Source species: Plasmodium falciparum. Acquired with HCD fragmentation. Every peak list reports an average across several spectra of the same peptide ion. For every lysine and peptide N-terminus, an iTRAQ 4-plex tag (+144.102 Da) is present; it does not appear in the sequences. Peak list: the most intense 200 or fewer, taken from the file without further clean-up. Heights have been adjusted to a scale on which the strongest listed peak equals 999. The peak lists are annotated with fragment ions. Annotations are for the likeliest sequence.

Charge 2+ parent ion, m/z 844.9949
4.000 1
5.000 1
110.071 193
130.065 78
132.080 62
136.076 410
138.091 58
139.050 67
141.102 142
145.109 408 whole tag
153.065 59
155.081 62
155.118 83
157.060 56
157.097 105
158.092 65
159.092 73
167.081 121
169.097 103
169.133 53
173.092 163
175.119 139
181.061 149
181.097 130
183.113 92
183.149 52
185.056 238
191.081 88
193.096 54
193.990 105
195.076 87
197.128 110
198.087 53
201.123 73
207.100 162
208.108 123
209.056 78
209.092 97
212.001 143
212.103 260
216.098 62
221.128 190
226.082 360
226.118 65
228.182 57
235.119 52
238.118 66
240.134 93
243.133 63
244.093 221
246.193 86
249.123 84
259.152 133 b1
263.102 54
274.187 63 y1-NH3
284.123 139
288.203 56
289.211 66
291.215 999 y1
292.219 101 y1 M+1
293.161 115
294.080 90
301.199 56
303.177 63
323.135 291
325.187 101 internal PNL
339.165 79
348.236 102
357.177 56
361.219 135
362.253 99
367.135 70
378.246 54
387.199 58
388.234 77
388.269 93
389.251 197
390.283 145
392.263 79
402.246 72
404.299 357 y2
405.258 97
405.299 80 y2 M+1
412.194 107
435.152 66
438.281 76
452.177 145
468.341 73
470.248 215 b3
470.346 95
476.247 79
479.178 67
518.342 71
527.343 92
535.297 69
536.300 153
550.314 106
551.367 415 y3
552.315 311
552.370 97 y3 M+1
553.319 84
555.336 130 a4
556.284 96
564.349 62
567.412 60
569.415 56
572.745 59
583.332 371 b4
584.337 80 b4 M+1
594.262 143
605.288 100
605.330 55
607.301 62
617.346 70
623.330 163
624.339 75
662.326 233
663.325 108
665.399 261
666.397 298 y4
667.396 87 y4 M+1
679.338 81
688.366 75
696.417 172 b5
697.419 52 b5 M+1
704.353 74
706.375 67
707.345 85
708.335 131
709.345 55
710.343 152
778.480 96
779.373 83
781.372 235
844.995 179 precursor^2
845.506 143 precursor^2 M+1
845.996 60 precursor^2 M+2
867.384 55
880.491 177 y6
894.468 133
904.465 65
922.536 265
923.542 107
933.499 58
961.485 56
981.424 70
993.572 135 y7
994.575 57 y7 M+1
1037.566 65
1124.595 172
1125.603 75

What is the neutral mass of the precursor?
It is 1687.975 Da, since (m/z − 1.00728) × 2 gives that value.

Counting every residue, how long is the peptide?
Residue count: 12.

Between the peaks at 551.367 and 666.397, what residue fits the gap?
Spacing 115.030 -> aspartate (D), residue mass 115.027.

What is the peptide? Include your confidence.
NPNLIIVDDFIK (0.99)

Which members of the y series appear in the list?
y1, y2, y3, y4, y6 and y7.

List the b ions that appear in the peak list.
b1, b3, b4 and b5.

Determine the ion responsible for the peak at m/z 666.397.
m/z: 666.397 | Ion: y4 | Description: the last 4 residues (DFIK), charge 1+